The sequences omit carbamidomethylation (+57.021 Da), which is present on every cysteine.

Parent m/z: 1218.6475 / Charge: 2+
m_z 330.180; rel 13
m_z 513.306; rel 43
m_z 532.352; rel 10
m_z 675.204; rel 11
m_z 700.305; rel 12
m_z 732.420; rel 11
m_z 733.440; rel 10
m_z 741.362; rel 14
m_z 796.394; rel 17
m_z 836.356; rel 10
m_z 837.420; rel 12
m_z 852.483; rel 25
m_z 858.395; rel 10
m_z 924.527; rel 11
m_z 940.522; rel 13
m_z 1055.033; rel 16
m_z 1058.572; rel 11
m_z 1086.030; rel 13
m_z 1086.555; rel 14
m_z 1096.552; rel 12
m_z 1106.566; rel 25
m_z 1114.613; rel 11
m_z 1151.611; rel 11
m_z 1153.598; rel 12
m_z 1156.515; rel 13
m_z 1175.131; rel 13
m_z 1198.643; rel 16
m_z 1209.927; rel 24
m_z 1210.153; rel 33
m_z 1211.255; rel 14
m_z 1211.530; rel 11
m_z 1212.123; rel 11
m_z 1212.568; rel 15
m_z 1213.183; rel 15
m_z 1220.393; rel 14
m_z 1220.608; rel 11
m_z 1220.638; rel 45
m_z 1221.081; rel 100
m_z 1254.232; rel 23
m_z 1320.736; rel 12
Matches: {"IITGGAPELAVEGNGPVESNAVLTK": 0.90}
Modified residues: none
Error: -4.2 ppm
Share of listed intensity explained: 24%
Backbone bonds with an ion: 6 of 24
Source protein: Cleavage stimulation factor subunit 3 (CSTF3, Q12996)
Precursor neutral mass: 2435.280 Da
Ions assigned: {"513.306": "b6", "1210.153": "prec-NH3^2", "852.483": "b9", "1055.033": "y22^2", "1096.552": "y23-H2O^2", "1153.598": "y24-NH3^2", "732.420": "y7", "1114.613": "y11", "1151.611": "b12"}

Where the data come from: Organism: Homo sapiens. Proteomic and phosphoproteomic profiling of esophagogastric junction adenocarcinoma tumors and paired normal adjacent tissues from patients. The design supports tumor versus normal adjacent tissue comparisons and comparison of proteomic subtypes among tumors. Proteolysis was carried out with trypsin. Measurements were performed with autoflex as the instrument.